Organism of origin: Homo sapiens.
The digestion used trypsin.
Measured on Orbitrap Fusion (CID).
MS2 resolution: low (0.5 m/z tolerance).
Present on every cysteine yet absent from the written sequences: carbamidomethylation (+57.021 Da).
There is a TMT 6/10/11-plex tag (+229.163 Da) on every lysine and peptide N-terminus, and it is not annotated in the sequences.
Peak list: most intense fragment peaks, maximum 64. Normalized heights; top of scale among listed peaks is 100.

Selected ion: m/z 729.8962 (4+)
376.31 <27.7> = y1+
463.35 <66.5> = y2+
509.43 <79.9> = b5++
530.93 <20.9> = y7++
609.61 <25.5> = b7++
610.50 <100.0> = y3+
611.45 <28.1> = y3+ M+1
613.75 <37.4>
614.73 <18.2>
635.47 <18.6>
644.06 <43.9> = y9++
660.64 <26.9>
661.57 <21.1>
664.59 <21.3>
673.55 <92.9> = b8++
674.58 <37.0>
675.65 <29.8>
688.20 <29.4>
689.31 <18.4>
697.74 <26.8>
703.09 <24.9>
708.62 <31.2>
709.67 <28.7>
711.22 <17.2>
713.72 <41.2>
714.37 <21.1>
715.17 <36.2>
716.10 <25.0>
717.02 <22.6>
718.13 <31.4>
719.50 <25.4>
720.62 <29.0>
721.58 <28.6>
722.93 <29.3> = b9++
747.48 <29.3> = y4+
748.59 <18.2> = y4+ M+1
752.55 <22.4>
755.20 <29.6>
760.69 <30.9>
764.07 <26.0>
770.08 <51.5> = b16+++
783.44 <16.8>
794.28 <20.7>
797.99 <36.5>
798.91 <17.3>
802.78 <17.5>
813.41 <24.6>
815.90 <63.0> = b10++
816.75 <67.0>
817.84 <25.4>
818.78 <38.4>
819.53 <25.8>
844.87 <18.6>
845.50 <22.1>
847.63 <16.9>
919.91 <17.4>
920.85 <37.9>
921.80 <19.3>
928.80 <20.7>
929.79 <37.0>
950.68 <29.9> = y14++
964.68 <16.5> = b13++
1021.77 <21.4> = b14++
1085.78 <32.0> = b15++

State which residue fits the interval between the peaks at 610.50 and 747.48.
That is a gap of 136.98, so it matches histidine (H) (residue mass 137.06).

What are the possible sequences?
MKPSDLSQVWPEANQHFSK
Confidence: 0.99